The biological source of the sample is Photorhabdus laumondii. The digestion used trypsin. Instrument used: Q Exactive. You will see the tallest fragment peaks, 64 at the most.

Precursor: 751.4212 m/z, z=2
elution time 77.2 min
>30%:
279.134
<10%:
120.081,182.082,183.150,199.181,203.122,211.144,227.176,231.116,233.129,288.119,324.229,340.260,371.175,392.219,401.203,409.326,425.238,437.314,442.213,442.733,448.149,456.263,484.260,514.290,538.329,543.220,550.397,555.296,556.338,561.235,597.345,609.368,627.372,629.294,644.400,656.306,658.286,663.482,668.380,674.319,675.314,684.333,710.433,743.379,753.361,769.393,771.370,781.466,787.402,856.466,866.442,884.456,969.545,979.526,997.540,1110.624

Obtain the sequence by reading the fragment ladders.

Precursor m/z = 751.4212, charge = 2+, neutral mass = 1500.828 Da.

The y ions, taken from the C-terminus, build up from water plus a proton (19.018):
y1 182.082: +163.064 = Y
y2 279.134: +97.052 = P
y3 392.219: +113.085 = L/I
Intact peptide (MH+) less the final y ion: 1109.62 = residues left unassigned

Take a proton (1.007) as the start and read the b series from the N-terminus:
b2 227.176: +226.169 = a gap consistent with L/I + L/I
b3 340.260: +113.084 = L/I
b5 556.338: +216.078 = possibly D + T, or E + S
b6 627.372: +71.034 = A
b7 787.402: +160.030 = C(+57.02)
b8 884.456: +97.054 = P
b9 997.540: +113.084 = L/I
b10 1110.624: +113.084 = L/I
Gap between the last b ion and the whole peptide (MH+, less water): 373.20 = residues left unassigned

Partial sequence: {226.169}L{216.078}AC[+57.0215]PLLLPY. Any L could be I.

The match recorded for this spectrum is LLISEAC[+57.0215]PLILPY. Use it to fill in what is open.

LL accounts for the 226.169 gap (calc. 226.168).
SE accounts for the 216.078 gap (calc. 216.075).
Calculated mass 1500.826 Da; observed 1500.828 Da.

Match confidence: very high
Annotated peaks: 182.082 y1; 183.150 internal PL-28; 199.181 a2; 211.144 internal PL; 227.176 b2; 279.134 y2; 288.119 internal SEA; 324.229 internal PLI; 340.260 b3; 371.175 internal C[+57.0215]PL; 392.219 y3; 401.203 internal ISEA; 437.314 internal PLIL; 442.213 internal AC[+57.0215]PL; 448.149 internal SEAC[+57.0215]; 484.260 internal C[+57.0215]PLI; 538.329 b5-18; 556.338 b5; 627.372 b6; 769.393 b7-18; 787.402 b7; 856.466 a8; 866.442 b8-18; 884.456 b8; 969.545 a9; 979.526 b9-18; 997.540 b9; 1110.624 b10